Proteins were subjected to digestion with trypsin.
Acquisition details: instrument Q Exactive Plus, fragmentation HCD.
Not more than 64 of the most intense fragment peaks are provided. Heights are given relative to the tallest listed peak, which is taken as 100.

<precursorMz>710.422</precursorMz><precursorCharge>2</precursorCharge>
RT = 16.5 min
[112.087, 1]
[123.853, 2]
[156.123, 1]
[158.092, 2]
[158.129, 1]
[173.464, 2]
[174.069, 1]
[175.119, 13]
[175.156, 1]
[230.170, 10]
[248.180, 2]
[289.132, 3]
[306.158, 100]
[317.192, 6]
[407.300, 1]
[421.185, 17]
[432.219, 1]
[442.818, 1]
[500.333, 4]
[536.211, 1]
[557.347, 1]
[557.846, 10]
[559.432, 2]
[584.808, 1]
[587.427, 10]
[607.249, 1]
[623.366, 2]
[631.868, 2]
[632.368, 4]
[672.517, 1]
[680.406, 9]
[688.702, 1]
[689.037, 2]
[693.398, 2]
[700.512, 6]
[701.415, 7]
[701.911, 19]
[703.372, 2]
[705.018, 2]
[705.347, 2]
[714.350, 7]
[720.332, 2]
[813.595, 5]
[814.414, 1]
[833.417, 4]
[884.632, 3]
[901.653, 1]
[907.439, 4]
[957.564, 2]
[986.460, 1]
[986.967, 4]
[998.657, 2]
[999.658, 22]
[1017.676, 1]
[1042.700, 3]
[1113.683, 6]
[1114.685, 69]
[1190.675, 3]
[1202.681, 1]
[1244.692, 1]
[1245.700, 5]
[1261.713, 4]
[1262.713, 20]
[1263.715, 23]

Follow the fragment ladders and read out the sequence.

At charge 2+, a precursor m/z of 710.422 gives a neutral mass of 1418.829 Da.

y ions read from the C-terminal end; the starting point is water plus a proton (19.018):
y1 175.119: +156.101 = R
y2 306.158: +131.039 = M
y3 421.185: +115.027 = D
y4 536.211: +115.026 = D
y5 607.249: +71.038 = A
y6 720.332: +113.083 = L/I
y7 833.417: +113.085 = L/I
Step from the last y ion to MH+: 586.42 = K(+229.16) with the terminal +229.16

The b series goes from the N-terminus, and its starting value is a proton (1.007):
b1 587.427: +586.420 = K(+229.16) with the terminal +229.16
b2 700.512: +113.085 = L/I
b3 813.595: +113.083 = L/I
b4 884.632: +71.037 = A
b5 999.658: +115.026 = D
b6 1114.685: +115.027 = D
Whole peptide (MH+, less water) minus the last b ion: 287.14 = possibly M + R, or T + W (order not shown)

The match is (+229.16)-K(+229.16)LLADDMR (calculated mass 1418.832 Da). Note that the steps do not separate L from I.

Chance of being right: 0.99
Ion assignments: {"imm. R-NH3": 112.09, "y1-NH3": 158.09, "y1": 175.12, "cleaved tag": 230.17, "y2-NH3": 289.13, "y2": 306.16, "y3": 421.19, "b4++": 442.82, "b5++": 500.33, "y4": 536.21, "b6++": 557.85, "a1": 559.43, "b1": 587.43, "y5": 607.25, "b7++": 623.37, "a2": 672.52, "b2": 700.51, "precursor-H2O++": 701.42, "precursor-NH3++": 701.91, "y6": 720.33, "b3": 813.60, "y7": 833.42, "b4": 884.63, "b5": 999.66, "b6": 1114.69}